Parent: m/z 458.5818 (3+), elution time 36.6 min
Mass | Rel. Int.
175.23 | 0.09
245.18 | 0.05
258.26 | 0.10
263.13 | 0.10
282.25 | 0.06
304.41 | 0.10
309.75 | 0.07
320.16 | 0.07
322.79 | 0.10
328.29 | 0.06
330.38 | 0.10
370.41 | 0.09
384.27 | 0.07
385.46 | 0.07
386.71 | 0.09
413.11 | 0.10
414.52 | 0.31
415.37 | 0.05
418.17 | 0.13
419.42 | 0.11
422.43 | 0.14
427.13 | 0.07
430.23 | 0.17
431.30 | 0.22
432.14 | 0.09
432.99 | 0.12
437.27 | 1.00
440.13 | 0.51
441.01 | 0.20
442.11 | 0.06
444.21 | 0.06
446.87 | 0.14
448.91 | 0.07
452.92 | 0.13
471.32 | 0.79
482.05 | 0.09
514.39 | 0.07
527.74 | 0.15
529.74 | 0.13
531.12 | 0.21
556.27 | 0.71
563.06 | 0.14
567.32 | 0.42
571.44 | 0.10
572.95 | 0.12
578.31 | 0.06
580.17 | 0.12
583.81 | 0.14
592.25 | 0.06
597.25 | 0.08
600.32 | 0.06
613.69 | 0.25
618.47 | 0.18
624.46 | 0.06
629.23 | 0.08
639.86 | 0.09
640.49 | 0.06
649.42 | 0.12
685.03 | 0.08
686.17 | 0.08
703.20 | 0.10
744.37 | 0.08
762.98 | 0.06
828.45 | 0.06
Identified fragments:
y_7++	471.32
y_9++	556.27
y_6++	414.52
y_4	618.47
y_8++	527.74
precursor-H2O+++	452.92
b_4	432.99
b_2	263.13
y_1	175.23
y_4++	309.75
b_3	320.16
y_6	828.45
Best match: M[Oxidation]DGILPLWKER - 99%
PTMs: oxidation on M1 | Explained intensity: 29% | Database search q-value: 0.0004 | Source protein: tRNA pseudouridine synthase B (truB, A0A2T5ILR4) | Position in protein: 1-11 | Taxon: Trichococcus patagoniensis | Neutral mass: 1372.724 Da

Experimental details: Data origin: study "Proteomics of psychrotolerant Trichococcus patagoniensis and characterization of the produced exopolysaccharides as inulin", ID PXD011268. The sample derives from Trichococcus patagoniensis. Proteolysis: trypsin. Mass spectrometer LTQ Orbitrap, fragmentation CID. Fragments were measured at unit resolution, so match them within 0.5 m/z.